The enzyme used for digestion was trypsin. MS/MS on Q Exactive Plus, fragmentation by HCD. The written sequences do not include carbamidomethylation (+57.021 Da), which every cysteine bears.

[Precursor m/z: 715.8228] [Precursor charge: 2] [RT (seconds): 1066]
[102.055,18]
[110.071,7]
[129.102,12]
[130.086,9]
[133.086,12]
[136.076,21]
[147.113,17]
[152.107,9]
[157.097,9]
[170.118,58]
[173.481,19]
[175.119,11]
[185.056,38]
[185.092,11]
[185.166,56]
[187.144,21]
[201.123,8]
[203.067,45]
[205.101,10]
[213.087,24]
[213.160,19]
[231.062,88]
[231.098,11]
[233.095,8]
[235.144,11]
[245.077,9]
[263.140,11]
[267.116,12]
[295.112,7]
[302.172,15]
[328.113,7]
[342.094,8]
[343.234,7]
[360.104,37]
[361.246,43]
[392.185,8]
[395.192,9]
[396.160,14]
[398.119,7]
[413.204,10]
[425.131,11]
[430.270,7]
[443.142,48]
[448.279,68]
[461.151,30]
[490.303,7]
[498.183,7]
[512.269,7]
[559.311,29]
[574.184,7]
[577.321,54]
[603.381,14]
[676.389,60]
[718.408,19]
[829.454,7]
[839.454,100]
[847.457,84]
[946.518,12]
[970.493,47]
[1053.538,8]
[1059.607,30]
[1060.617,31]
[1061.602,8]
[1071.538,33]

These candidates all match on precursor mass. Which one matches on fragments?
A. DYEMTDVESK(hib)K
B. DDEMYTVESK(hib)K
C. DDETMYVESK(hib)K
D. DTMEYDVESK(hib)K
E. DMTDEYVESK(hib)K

Select C (DDETMYVESK(hib)K). The b and y ion matches total 5 for A, 8 for B, 11 for C, 5 for D and 6 for E.

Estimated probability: 90%
Peak annotations: 102.055 is immonium E, 129.102 is y1-18, 130.086 is y1-17, 136.076 is immonium Y, 147.113 is y1, 203.067 is a2, 205.101 is TM-28 internal, 213.087 is ET-18 internal, 231.062 is b2, 231.098 is ET internal, 233.095 is TM internal, 235.144 is YV-28 internal, 245.077 is DE internal, 263.140 is YV internal, 267.116 is MY-28 internal, 295.112 is MY internal, 302.172 is SK(hib) internal, 342.094 is b3-18, 343.234 is y2-18, 360.104 is b3, 361.246 is y2, 392.185 is YVE internal, 396.160 is TMY internal, 430.270 is y3-18, 443.142 is b4-18, 448.279 is y3, 461.151 is b4, 559.311 is y4-18, 574.184 is b5-18, 577.321 is y4, 676.389 is y5, 839.454 is y6, 970.493 is y7, 1053.538 is y8-18, 1071.538 is y8